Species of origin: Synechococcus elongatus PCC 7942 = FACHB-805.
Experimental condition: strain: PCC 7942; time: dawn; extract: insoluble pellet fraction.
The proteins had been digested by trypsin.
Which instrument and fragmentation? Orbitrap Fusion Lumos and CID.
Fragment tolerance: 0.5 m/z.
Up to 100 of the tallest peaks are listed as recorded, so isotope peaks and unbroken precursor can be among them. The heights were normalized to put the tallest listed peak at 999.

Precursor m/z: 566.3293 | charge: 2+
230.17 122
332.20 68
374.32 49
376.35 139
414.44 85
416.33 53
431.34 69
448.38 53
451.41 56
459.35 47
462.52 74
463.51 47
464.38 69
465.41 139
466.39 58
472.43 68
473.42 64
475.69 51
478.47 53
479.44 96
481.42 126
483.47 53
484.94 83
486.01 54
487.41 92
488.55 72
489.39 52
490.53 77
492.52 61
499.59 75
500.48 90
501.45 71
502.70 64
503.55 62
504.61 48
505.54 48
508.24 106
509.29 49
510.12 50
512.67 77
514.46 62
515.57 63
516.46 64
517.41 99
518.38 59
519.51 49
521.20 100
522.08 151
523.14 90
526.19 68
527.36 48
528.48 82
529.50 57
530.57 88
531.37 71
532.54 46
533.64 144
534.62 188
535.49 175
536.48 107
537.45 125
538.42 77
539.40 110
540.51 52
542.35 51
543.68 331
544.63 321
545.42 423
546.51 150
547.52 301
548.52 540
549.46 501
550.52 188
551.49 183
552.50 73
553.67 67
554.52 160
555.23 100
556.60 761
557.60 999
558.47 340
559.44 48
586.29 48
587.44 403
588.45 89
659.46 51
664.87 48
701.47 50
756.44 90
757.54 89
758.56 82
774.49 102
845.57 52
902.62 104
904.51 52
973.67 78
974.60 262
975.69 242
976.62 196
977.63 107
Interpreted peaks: y1 376.35, y2 490.53, y3 587.44, y4 701.47, y6 845.57, b2 374.32, b3 431.34, b4 545.42, b6 756.44, y2-H2O 472.43, precursor-H2O^2 557.60, b4 iso1 546.51, y3 iso1 588.45
Likeliest peptide: (+229.16)-GSGNPNK(+229.16)
Estimated confidence: secure, 99%
Lower-ranked matches: none close
PTMs: a TMT 6/10/11-plex tag on the N-terminus and a TMT 6/10/11-plex tag on K7; Molecular formula: C42[13C]8H84N12[15N]2O15; Monoisotopic mass: 1130.6450 Da; Error: -0.8 ppm; Intensity explained: 21%; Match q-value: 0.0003; Observed mass: 1130.644 Da